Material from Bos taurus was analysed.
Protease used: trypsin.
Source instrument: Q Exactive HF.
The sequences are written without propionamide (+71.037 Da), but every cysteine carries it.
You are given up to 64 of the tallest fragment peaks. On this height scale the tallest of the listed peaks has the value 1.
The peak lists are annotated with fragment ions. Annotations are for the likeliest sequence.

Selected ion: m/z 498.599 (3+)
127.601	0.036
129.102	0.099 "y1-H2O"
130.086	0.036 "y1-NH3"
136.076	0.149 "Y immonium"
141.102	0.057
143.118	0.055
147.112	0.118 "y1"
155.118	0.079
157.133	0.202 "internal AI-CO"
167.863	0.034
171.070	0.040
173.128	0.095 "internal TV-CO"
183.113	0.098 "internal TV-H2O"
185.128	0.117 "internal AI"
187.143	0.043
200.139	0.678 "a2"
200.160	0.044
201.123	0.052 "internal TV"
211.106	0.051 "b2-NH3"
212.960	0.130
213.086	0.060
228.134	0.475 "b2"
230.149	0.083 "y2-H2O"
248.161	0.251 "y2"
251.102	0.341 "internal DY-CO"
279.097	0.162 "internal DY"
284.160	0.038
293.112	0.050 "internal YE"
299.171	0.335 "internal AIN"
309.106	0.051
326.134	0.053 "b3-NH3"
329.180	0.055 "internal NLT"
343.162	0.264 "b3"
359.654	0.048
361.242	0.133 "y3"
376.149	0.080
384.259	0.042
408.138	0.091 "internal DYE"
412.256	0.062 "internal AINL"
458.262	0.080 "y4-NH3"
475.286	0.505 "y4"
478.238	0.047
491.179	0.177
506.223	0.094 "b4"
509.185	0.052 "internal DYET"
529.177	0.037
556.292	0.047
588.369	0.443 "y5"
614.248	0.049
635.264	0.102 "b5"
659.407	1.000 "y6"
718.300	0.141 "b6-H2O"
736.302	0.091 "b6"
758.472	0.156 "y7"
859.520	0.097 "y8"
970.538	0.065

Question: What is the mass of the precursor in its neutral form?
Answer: M = (m/z − 1.00728) × 3 = 1492.775 Da.

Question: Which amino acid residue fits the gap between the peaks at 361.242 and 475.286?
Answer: The gap is 114.044, which matches asparagine (N), residue mass 114.043.

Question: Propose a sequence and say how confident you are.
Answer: NIDYETVAINLTK
Confidence: 99%

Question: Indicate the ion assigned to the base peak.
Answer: Peak at m/z 659.407, assigned y6: the last 6 residues (AINLTK), charge 1+.

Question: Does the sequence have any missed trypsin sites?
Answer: No, none.

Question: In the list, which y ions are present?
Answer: y1, y2, y3, y4, y5, y6, y7 and y8.